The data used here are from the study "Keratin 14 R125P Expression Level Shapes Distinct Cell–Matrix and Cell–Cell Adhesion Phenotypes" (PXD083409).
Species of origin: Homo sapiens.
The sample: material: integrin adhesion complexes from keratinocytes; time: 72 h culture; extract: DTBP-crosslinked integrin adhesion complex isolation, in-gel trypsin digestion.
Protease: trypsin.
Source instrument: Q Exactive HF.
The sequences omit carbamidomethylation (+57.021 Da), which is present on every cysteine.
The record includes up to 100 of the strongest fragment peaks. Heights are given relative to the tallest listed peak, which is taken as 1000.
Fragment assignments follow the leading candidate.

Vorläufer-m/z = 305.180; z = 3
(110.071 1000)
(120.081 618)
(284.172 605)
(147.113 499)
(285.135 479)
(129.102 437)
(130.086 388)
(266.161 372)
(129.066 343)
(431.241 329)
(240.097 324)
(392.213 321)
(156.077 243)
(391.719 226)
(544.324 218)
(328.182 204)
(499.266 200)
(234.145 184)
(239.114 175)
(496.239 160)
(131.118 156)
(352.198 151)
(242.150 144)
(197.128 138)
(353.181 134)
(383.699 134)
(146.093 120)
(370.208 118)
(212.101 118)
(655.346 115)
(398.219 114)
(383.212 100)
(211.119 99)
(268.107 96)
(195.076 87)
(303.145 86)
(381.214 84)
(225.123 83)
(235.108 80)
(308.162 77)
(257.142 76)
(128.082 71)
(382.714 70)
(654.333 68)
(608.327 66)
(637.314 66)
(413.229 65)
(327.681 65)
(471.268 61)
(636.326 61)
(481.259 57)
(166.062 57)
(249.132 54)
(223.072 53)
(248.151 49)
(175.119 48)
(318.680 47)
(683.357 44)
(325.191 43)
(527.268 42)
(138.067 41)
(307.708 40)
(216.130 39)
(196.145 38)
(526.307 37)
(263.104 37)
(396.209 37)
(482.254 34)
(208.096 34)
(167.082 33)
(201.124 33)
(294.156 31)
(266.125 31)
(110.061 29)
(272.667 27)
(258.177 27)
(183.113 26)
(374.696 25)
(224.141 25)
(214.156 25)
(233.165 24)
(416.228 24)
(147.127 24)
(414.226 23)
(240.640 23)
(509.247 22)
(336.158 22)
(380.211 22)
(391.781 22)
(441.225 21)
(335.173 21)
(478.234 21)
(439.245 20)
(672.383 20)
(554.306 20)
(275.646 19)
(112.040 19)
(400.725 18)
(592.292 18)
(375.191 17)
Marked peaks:
| m/z | ion |
|---|---|
| 147.113 | y1 +K |
| 284.172 | y2 +H |
| 431.241 | y3 +F |
| 544.324 | y4 +L |
| 272.667 | y4(2+) |
| 672.383 | y5 +Q |
| 400.725 | y6(2+) +Q |
| 242.150 | b2 +IQ |
| 370.208 | b3 +Q |
| 129.102 | y1-H2O |
| 130.086 | y1-NH3 |
| 266.161 | y2-H2O |
| 413.229 | y3-H2O |
| 328.182 | y5-NH3(2+) |
| 392.213 | y6-NH3(2+) |
| 224.141 | b2-H2O |
| 225.123 | b2-NH3 |
| 352.198 | b3-H2O |
| 353.181 | b3-NH3 |
| 214.156 | a2 |
| 285.135 | int(FH) |
| 398.219 | int(LFH) |
| 110.071 | imm H |
| 120.081 | imm F |
Candidates, best first:
  IQQLFHK: firm, 99%
Theoretical neutral mass: 912.5181 Da; Intensity explained: 54%; Backbone bonds with an ion: 6 of 6; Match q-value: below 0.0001; From protein: Angiopoietin-related protein 4 (ANGPTL4, Q9BY76); Location: 116-122; Order taken from the database: none